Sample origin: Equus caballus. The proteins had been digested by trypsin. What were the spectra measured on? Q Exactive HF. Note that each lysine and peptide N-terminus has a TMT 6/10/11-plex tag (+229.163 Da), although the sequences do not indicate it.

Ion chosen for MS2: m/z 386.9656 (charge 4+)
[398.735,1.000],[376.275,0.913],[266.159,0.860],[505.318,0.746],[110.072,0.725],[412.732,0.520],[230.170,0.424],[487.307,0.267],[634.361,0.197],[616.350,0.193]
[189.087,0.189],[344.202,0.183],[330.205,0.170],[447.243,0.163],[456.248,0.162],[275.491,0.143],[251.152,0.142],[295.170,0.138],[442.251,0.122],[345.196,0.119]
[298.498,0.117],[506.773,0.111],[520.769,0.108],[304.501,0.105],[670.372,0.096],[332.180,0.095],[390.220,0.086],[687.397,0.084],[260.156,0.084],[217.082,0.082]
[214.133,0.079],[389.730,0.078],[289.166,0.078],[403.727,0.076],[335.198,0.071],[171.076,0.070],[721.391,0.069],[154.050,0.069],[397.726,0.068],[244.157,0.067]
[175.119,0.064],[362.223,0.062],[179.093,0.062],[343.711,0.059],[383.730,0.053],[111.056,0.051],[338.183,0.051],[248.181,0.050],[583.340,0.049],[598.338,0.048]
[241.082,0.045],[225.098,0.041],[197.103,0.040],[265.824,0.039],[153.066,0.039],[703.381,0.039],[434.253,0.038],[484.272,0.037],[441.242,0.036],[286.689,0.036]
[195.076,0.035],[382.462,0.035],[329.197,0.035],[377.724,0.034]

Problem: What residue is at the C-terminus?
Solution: Residue: lysine (K).

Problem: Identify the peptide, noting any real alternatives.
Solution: DRVSHSEEK (secure, 99%)

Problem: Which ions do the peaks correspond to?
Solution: 376.275 [y1]; 505.318 [y2]; 110.072 [Imm-H]; 412.732 [b5^2+]; 230.170 [cleaved tag]; 487.307 [y2-H2O]; 634.361 [y3]; 616.350 [y3-H2O]; 189.087 [SE-CO internal]; 344.202 [b4^2+]; 447.243 [b6-H2O^2+]; 456.248 [b6^2+]; 275.491 [b5^3+]; 251.152 [b2^2+]; 345.196 [b1]; 520.769 [b7^2+]; 304.501 [b6^3+]; 670.372 [b4-NH3]; 687.397 [b4]; 217.082 [SE internal]; 403.727 [b5-H2O^2+]; 335.198 [b4-H2O^2+]; 721.391 [y4]; 244.157 [y2-H2O^2+]; 583.340 [b3-NH3]; 225.098 [SH internal]; 197.103 [SH-CO internal]; 703.381 [y4-H2O]; 484.272 [b2-NH3]; 382.462 [prec-H2O^4+]

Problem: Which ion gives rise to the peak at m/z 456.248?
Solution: Identity of m/z 456.248: b6^2+ - the first 6 residues (DRVSHS), charge 2+.

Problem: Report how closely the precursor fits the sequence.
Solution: Theoretical m/z = 386.9663, thus error = -1.8 ppm.

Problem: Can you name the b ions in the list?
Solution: b1, b2, b4, b5, b6 and b7.

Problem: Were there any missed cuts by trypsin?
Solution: The chain stayed uncut after R2, which makes 1.